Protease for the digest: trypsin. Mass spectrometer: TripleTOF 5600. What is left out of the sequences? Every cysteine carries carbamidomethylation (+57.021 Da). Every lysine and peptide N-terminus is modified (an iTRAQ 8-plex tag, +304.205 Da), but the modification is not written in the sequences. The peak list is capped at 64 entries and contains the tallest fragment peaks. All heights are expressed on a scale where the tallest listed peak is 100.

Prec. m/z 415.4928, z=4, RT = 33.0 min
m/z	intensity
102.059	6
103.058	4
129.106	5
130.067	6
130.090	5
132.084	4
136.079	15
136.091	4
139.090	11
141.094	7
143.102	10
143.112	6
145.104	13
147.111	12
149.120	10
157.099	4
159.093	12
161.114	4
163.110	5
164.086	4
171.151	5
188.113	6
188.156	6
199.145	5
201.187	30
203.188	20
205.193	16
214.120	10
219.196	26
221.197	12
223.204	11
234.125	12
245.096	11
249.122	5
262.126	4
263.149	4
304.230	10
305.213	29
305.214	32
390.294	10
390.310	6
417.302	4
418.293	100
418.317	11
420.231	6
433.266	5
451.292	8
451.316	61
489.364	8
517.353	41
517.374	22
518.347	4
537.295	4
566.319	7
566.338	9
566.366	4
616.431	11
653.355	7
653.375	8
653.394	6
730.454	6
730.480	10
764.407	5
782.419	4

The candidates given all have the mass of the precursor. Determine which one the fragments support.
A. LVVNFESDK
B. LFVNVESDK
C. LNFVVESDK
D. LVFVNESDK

A fits best.

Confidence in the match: 99%
What each peak is: y1 at 451.32, y2 at 566.34, y3 at 653.38, y4 at 782.42, b1 at 418.29, b2 at 517.37, b3 at 616.43, b4 at 730.48, y4-H2O at 764.41, a2 at 489.36, tag ion at 305.21